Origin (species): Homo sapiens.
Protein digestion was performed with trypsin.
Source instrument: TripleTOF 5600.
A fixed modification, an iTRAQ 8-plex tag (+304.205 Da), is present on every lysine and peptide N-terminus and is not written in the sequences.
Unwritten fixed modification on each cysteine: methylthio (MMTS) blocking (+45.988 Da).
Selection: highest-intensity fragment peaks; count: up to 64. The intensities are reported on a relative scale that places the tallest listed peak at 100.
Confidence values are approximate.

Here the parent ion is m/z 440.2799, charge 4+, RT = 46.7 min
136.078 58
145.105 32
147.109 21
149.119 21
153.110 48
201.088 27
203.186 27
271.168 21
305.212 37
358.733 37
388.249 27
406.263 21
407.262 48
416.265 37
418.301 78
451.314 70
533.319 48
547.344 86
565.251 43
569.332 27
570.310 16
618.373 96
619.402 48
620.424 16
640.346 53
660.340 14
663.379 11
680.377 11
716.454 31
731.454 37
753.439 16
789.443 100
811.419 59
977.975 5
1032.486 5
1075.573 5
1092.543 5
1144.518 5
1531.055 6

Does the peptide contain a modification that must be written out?
None.

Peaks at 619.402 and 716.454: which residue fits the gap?
The spacing comes out at 97.052. That corresponds to proline (P), residue mass 97.053.

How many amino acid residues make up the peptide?
11 amino acid residues.

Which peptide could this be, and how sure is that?
1. LEAIITPPPAK (0.99)

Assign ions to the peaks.
y1 451.314, y3 619.402, y4 716.454, y4²⁺ 358.733, y5²⁺ 407.262, b1 418.301, b2 547.344, b3 618.373, b4 731.454, tag ion 305.212

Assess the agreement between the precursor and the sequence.
The error is -0.4 ppm, given a calculated m/z of 440.2801.

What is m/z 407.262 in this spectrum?
The annotation at m/z 407.262 is y5²⁺, which stands for the last 5 residues (PPPAK), charge 2+.